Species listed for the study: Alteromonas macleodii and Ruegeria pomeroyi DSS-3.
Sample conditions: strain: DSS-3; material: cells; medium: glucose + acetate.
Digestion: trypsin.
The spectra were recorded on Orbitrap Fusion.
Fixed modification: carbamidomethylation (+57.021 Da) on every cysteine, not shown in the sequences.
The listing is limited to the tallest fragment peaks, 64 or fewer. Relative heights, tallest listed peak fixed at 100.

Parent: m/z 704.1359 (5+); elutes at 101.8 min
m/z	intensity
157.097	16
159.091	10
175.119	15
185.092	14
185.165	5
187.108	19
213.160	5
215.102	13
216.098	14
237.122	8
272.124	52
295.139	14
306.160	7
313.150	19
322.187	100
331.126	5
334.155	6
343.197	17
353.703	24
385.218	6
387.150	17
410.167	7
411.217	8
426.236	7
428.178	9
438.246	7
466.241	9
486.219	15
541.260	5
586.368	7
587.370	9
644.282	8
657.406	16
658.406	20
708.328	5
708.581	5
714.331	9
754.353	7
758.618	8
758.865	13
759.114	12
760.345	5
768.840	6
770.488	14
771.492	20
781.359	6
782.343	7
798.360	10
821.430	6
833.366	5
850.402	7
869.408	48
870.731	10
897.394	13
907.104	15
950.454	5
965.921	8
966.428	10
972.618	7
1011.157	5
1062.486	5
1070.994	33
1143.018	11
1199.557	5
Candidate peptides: {"VGDVDPSQIGGLTHPLHGAEGGNGEWDDIRDFR": "90%"}
Modified residues: none
Molecular formula: C151H226N46O52
Intensity explained: 68%
Backbone bonds with an ion: 15 of 32
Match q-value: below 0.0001
Organism: Ruegeria pomeroyi
Peak annotations:
175.12 → y1
322.19 → y2
353.70 → y5^2
821.43 → y6
411.22 → y6^2
768.84 → y13^2
833.37 → y14^2
897.39 → y16^2
965.92 → y17^2
644.28 → y17^3
1070.99 → y19^2
714.33 → y19^3
850.40 → y23^3
869.41 → y24^3
907.10 → y25^3
1011.16 → y28^3
157.10 → b2
272.12 → b3
486.22 → b5
798.36 → b8
1062.49 → y19-NH3^2
950.45 → b10-H2O
185.09 → internal PS
187.11 → internal DV-CO
215.10 → internal DV
216.10 → internal SQ
295.14 → internal PSQ-H2O
313.15 → internal PSQ
385.22 → internal DIR
387.15 → internal GDVD
426.24 → internal PSQI
428.18 → internal DPSQ
159.09 → immonium W
966.43 → y17^2 isotope